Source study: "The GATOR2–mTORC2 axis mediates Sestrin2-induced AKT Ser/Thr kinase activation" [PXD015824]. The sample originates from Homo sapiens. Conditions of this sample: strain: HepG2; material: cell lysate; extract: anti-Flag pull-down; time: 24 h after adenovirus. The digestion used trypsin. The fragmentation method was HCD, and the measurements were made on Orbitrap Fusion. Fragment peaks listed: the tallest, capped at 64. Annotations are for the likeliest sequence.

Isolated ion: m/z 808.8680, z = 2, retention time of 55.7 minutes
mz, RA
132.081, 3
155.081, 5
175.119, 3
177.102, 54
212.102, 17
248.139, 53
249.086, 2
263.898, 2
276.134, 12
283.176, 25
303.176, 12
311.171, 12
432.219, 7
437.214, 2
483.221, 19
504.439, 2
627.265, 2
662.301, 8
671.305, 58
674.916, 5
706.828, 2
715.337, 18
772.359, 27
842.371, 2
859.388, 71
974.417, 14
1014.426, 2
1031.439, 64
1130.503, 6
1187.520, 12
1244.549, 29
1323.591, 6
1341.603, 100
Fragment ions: nothing assigned
Putative peptide: no reliable match
Measured neutral mass: 1615.721 Da